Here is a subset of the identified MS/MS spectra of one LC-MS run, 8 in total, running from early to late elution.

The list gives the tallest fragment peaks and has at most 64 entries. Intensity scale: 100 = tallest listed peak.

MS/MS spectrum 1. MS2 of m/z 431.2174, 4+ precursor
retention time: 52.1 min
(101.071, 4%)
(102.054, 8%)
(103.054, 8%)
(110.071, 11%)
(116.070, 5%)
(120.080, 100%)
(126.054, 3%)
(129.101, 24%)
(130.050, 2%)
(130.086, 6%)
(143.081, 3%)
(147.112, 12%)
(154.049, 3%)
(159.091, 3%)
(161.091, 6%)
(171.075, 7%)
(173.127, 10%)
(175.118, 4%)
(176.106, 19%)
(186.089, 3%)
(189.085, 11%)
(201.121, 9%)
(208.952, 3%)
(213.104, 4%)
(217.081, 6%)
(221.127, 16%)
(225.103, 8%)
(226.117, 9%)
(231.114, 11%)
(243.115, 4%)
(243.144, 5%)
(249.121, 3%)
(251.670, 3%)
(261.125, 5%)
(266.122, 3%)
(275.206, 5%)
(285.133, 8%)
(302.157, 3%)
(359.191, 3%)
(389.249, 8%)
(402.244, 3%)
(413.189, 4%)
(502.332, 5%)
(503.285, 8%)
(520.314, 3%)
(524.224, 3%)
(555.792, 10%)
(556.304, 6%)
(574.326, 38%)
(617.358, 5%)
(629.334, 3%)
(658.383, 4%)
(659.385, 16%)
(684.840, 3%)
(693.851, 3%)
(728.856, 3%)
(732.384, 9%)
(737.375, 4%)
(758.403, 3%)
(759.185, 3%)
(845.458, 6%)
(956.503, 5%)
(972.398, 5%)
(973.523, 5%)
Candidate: FTSEFHQLDDINKK
How sure: 0.99
Molecular formula: C77H116N20O25 | Matched intensity: 62%
Ion assignments:
101.071,immonium Q
102.054,immonium E
110.071,immonium H
120.080,immonium F
129.101,y_1-18
130.086,y_1-17
147.112,y_1
161.091,internal TS-28
171.075,internal TS-18
189.085,internal TS
217.081,internal SE
221.127,a_2
231.114,b_2-18
243.144,internal NK
249.121,b_2
251.670,y_4^2
266.122,internal HQ
275.206,y_2
285.133,internal FH
389.249,y_3
413.189,internal FHQ
502.332,y_4
555.792,y_9^2
617.358,y_5
629.334,y_10^2
684.840,y_11-18^2
693.851,y_11^2
728.856,y_12-17^2
732.384,y_6
737.375,y_12^2
845.458,y_7
956.503,y_8-17
973.523,y_8

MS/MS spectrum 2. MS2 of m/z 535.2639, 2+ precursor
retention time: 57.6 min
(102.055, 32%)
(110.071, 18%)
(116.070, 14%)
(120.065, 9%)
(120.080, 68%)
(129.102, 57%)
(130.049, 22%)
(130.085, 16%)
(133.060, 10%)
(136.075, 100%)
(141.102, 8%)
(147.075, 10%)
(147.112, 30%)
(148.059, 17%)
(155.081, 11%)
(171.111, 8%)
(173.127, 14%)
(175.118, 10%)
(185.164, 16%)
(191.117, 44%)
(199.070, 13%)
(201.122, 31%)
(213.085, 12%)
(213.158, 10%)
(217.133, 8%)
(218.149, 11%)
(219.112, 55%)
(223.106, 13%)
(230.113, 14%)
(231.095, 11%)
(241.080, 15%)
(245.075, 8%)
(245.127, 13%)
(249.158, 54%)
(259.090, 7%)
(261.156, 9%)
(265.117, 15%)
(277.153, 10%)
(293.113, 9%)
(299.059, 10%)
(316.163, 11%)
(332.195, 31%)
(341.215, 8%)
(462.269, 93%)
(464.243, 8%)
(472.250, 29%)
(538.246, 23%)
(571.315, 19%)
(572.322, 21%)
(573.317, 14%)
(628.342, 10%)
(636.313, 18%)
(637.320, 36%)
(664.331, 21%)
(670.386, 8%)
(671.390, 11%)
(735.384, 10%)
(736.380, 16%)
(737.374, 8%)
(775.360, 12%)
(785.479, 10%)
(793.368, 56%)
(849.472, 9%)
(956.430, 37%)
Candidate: IYESDPFAK
How sure: 0.99
Molecular formula: C50H72N10O16 | Matched intensity: 47%
Ion assignments:
102.055,immonium E
120.080,immonium F
129.102,y_1-18
130.085,y_1-17
136.075,immonium Y
147.112,y_1
201.122,y_2-17
218.149,y_2
249.158,a_2
277.153,b_2
316.163,internal PFA
462.269,y_4
664.331,y_6
775.360,y_7-18
793.368,y_7
956.430,y_8

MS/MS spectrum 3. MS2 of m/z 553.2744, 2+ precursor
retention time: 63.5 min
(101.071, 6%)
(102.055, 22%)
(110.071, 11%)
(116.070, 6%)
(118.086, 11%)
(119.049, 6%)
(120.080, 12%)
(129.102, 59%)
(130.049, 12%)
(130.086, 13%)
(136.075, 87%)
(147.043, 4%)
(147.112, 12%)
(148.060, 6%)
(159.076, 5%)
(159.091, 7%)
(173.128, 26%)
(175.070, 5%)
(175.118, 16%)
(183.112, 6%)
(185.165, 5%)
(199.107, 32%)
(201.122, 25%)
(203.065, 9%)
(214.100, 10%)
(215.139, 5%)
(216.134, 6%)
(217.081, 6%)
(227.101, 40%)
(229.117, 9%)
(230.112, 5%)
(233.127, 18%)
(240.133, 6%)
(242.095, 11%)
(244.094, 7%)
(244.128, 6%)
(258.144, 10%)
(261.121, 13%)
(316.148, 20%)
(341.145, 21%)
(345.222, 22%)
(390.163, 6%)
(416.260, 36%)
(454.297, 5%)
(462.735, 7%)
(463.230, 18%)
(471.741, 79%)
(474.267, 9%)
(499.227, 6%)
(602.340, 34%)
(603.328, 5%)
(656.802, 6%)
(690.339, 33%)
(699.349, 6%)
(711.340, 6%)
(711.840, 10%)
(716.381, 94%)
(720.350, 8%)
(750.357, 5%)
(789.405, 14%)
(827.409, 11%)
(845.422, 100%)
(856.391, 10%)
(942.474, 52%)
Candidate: YPENWAGLR
How sure: 0.99
Molecular formula: C51H72N14O14 | Matched intensity: 61%
Ion assignments:
102.055,immonium E
136.075,immonium Y
159.091,immonium W
175.118,y_1
199.107,internal PE-28
227.101,internal PE
233.127,a_2
261.121,b_2
341.145,internal PEN
345.222,y_3
390.163,b_3
416.260,y_4
462.735,y_8-18^2
463.230,y_8-17^2
471.741,y_8^2
602.340,y_5
699.349,y_6-17
716.381,y_6
827.409,y_7-18
845.422,y_7
942.474,y_8

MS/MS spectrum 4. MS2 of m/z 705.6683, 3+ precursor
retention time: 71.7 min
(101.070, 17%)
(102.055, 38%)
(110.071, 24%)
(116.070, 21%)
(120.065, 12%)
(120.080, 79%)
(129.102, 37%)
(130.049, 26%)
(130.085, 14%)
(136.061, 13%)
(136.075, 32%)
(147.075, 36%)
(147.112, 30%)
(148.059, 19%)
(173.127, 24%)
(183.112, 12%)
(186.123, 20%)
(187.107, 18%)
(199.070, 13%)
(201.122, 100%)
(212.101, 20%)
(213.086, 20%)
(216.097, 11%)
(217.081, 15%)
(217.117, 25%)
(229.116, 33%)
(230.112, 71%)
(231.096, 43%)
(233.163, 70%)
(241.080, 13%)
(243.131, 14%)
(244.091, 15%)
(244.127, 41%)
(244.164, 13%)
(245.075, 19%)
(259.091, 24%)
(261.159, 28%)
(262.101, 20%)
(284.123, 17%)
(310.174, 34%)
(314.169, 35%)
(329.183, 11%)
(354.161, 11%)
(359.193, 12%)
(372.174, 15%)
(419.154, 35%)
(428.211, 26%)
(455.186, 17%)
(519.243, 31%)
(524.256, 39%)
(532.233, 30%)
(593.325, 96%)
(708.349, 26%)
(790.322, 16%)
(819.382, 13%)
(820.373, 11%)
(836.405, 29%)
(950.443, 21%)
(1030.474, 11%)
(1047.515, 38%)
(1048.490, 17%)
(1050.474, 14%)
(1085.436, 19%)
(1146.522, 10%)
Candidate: FIEEIGTYDPNQDPSVYK
How sure: 0.99
Molecular formula: C96H139N21O33 | Matched intensity: 45%
Ion assignments:
101.070,immonium Q
102.055,immonium E
120.080,immonium F
129.102,y_1-18
130.085,y_1-17
136.075,immonium Y
147.075,y_2-17^2
147.112,y_1
233.163,a_2
261.159,b_2
310.174,y_2
354.161,internal IEE-18
372.174,internal IEE
455.186,internal DPNQ
519.243,b_4
524.256,y_9^2
593.325,y_5
708.349,y_6
819.382,y_7-17
836.405,y_7
950.443,y_8
1030.474,y_9-17
1047.515,y_9
1050.474,b_9-18

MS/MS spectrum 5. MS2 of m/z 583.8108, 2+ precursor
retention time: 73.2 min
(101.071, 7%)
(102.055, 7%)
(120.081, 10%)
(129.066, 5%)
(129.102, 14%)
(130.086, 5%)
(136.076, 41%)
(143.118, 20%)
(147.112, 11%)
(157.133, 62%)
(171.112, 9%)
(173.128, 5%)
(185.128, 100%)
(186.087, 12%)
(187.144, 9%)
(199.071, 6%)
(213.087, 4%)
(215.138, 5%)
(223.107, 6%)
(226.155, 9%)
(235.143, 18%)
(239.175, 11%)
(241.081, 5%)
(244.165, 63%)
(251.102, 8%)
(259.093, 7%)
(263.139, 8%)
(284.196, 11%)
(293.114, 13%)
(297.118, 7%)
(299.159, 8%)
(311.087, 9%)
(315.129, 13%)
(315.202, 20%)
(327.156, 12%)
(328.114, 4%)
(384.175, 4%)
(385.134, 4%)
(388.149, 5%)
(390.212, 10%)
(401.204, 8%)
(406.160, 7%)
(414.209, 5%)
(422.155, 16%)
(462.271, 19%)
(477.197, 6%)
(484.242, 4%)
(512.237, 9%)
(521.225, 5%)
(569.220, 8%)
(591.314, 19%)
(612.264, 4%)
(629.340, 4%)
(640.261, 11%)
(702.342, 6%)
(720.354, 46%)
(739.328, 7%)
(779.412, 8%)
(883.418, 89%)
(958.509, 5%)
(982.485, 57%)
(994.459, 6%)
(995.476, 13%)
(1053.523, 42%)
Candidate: IAVYEEFAPK
How sure: 0.99
Molecular formula: C56H83N11O16 | Matched intensity: 77%
Ion assignments:
102.055,immonium E
120.081,immonium F
129.102,y_1-18
130.086,y_1-17
136.076,immonium Y
143.118,internal AV-28
147.112,y_1
157.133,a_2
171.112,internal AV
185.128,b_2
226.155,y_2-18
235.143,internal VY-28
241.081,internal EE-18
244.165,y_2
259.093,internal EE
263.139,internal VY
284.196,b_3
293.114,internal YE
315.202,y_3
388.149,internal EEF-18
406.160,internal EEF
422.155,internal YEE
462.271,y_4
477.197,internal EEFA
521.225,internal VYEE
569.220,internal YEEF
591.314,y_5
702.342,y_6-18
720.354,y_6
883.418,y_7
982.485,y_8
1053.523,y_9

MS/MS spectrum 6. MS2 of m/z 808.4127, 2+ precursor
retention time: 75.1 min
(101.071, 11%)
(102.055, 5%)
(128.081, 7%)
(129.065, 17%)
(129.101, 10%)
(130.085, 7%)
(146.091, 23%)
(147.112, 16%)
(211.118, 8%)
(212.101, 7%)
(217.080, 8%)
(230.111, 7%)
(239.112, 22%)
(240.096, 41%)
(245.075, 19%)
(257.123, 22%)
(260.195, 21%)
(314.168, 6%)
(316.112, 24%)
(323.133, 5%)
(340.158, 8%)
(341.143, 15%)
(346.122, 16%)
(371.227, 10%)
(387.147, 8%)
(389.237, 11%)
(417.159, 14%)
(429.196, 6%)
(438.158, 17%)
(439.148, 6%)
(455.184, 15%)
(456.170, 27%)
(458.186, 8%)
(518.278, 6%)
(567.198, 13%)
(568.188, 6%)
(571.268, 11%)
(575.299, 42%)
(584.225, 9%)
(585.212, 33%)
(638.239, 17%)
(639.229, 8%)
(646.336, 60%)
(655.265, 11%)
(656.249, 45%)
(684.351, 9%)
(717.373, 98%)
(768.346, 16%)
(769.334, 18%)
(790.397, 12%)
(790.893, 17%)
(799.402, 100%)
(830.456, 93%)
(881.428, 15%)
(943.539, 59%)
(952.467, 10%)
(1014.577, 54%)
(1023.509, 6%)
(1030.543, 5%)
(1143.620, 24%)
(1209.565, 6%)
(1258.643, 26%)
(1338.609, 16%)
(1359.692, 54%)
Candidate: QQTDEALLAAGEEIK
How sure: 0.99
Molecular formula: C68H114N18O27 | Matched intensity: 87%
Ion assignments:
101.071,a_1
102.055,immonium E
129.065,internal AG
129.101,y_1-18
130.085,y_1-17
147.112,y_1
212.101,internal QT-18
217.080,internal TD
230.111,internal QT
239.112,b_2-18
240.096,b_2-17
245.075,internal DE
257.123,b_2
260.195,y_2
314.168,internal EAL
316.112,internal DEA
340.158,b_3-18
341.143,b_3-17
346.122,internal TDE
371.227,y_3-18
387.147,internal AGEE
389.237,y_3
417.159,internal TDEA
429.196,internal DEAL
455.184,b_4-18
456.170,b_4-17
518.278,y_4
575.299,y_5
584.225,b_5-18
585.212,b_5-17
646.336,y_6
655.265,b_6-18
656.249,b_6-17
717.373,y_7
768.346,b_7-18
769.334,b_7-17
799.402,parent-18^2
830.456,y_8
881.428,b_8-18
943.539,y_9
952.467,b_9-18
1014.577,y_10
1023.509,b_10-18
1143.620,y_11
1209.565,b_12-18
1258.643,y_12
1338.609,b_13-18
1359.692,y_13

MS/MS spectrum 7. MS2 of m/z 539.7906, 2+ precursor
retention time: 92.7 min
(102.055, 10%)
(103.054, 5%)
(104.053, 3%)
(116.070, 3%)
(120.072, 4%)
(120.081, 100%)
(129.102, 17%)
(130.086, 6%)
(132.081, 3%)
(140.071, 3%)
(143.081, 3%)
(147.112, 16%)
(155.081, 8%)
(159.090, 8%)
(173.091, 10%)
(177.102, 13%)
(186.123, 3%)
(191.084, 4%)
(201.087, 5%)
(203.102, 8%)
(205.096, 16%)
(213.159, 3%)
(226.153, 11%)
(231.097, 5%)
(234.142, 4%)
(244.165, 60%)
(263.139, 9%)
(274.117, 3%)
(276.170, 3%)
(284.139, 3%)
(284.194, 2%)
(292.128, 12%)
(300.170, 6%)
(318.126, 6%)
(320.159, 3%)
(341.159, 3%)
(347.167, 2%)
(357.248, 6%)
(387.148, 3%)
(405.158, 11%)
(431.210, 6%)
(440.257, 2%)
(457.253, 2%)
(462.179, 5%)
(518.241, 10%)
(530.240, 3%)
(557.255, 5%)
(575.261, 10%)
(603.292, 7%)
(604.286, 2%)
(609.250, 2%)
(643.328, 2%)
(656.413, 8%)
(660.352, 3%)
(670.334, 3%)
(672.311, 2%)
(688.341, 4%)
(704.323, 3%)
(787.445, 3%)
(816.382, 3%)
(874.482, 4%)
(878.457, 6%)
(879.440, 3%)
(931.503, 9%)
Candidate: FGSMWLIPK
How sure: 0.99
Molecular formula: C53H79N11O11S | Matched intensity: 68%
Ion assignments:
104.053,immonium M
120.081,immonium F
129.102,y_1-18
130.086,y_1-17
147.112,y_1
159.090,immonium W
177.102,a_2
205.096,b_2
226.153,y_2-18
244.165,y_2
274.117,b_3-18
292.128,b_3
300.170,internal WL
318.126,internal MW
357.248,y_3
405.158,b_4-18
431.210,internal MWL
457.253,y_8-18^2
462.179,internal GSMW
518.241,internal SMWL
609.250,b_5
656.413,y_5
704.323,b_6-18
787.445,y_6
874.482,y_7
931.503,y_8

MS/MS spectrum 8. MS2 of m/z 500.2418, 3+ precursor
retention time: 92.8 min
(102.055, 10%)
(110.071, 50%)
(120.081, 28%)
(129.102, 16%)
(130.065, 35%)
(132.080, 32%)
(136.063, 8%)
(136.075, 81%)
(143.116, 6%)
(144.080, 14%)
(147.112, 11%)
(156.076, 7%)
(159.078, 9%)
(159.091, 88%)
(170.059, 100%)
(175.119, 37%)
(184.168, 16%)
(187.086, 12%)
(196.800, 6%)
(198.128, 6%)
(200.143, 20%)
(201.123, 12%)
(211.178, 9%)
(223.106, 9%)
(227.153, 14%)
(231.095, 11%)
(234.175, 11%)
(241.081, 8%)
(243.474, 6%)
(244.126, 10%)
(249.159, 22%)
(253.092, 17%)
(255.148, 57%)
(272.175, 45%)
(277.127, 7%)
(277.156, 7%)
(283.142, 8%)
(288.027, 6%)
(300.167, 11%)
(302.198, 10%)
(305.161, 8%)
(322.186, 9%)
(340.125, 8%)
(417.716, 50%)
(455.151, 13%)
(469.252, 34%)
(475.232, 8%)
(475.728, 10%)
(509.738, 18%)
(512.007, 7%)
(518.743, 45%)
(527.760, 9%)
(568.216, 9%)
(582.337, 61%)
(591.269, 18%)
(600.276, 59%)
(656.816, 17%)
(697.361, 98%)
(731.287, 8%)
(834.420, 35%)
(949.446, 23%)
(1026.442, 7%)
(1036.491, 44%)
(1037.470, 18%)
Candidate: WLYSDHDIFFR
How sure: 0.99
Molecular formula: C73H95N17O18 | Matched intensity: 63%
Ion assignments:
110.071,immonium H
120.081,immonium F
136.075,immonium Y
159.091,immonium W
175.119,y_1
249.159,internal LY-28
253.092,internal DH
272.175,a_2
277.156,internal LY
300.167,b_2
305.161,y_2-17
322.186,y_2
340.125,internal SDH
417.716,y_6^2
455.151,internal SDHD
469.252,y_3
475.232,y_7^2
509.738,y_8-18^2
518.743,y_8^2
582.337,y_4
591.269,y_9-18^2
600.276,y_9^2
656.816,y_10^2
697.361,y_5
834.420,y_6
949.446,y_7
1036.491,y_8

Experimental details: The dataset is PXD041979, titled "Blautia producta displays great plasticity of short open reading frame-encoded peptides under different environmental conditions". The sample material stems from Blautia producta ATCC 27340 = DSM 2950. Sample conditions: strain: DSM 2950; genome: CP039126; material: cells; time: exponential phase; medium: YCFA; extract: low-molecular-weight fraction, basic depletion (ACN/TEAB). The proteins underwent trypsin digestion. Ions fragmented via HCD.